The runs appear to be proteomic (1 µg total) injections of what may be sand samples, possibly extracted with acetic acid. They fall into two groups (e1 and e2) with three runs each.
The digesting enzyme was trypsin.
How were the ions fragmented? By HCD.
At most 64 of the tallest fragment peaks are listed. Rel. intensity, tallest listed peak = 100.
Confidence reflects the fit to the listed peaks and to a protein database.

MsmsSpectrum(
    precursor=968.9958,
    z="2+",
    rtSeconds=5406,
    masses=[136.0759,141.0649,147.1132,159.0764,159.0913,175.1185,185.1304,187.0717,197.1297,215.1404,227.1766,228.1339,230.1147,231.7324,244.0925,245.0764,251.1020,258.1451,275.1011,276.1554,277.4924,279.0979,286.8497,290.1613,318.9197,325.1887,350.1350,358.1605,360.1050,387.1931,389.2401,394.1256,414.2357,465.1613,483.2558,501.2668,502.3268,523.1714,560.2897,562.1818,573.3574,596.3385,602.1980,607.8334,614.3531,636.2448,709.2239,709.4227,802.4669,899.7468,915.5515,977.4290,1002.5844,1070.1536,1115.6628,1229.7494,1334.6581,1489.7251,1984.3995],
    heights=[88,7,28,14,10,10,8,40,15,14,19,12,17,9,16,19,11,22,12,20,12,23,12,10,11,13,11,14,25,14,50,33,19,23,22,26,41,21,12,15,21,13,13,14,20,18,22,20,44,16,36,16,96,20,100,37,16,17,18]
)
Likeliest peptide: GEYDDEILSLTQAILEK
Match confidence: 99%
PTMs: none; Elemental formula: C85H137N19O32; Precursor error: +4.8 ppm; Backbone bonds with an ion: 12 of 16; Measured neutral mass: 1935.977 Da
Fragment ions: 147.1132 -> y1 +K, 276.1554 -> y2 +E, 389.2401 -> y3 +L, 502.3268 -> y4 +I, 573.3574 -> y5 +A, 802.4669 -> y7 +TQ, 915.5515 -> y8 +L, 1002.5844 -> y9 +S, 1115.6628 -> y10 +L, 187.0717 -> b2 +GE, 350.1350 -> b3 +Y, 465.1613 -> b4 +D, 258.1451 -> y2-H2O, 562.1818 -> b5-H2O, 159.0764 -> a2, 185.1304 -> int(AI), 197.1297 -> int(LT-H2O), 215.1404 -> int(LT), 227.1766 -> int(IL), 230.1147 -> int(TQ), 245.0764 -> int(DE), 251.1020 -> int(YD-CO), 279.0979 -> int(YD), 358.1605 -> int(DEI), 360.1050 -> int(DDE), 394.1256 -> int(YDD), 414.2357 -> int(LTQA), 523.1714 -> int(EYDD), 136.0759 -> immonium Y